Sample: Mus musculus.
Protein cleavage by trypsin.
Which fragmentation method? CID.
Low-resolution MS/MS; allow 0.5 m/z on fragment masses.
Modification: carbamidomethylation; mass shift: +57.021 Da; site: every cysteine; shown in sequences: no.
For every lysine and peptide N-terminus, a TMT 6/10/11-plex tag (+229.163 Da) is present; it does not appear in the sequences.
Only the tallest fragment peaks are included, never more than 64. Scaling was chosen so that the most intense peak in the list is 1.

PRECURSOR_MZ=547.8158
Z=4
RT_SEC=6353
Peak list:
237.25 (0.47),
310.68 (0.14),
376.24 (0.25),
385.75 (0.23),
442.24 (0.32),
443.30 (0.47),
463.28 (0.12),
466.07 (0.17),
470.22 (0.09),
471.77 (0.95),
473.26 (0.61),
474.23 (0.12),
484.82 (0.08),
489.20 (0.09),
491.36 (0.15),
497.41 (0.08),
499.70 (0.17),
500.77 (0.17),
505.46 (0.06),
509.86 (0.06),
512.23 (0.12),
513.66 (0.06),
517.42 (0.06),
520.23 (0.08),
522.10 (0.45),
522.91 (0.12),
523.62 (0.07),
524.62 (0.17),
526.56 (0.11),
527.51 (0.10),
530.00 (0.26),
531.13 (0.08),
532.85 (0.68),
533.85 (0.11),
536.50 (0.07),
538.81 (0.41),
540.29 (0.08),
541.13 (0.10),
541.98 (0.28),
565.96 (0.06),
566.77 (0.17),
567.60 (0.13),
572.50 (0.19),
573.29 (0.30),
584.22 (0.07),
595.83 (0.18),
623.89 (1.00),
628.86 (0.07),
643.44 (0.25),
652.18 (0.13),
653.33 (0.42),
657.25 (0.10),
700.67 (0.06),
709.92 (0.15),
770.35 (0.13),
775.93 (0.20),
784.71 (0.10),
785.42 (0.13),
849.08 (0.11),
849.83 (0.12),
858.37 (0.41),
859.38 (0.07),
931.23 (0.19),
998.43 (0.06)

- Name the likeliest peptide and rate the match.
  ALQDILDFTGPPAFPK
Reliability: 0.99

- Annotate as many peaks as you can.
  {"y1": 376.24, "y2": 473.26, "y2 2+": 237.25, "y3 2+": 310.68, "y6 2+": 443.30, "y7 2+": 471.77, "y8 2+": 522.10, "y9 2+": 595.83, "y10 2+": 653.33, "y11 2+": 709.92, "b4": 657.25, "b5": 770.35, "b7": 998.43, "b8 2+": 573.29, "b9 2+": 623.89, "b10 2+": 652.18, "b14 2+": 858.37, "b10-H2O 2+": 643.44, "b13-H2O 2+": 775.93, "y2 isotope": 474.23}

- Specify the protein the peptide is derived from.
  MAP7 domain-containing protein 2 (Map7d2, A2AG50), residues 734 to 749.

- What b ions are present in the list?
  b4, b5, b7, b8, b9, b10 and b14.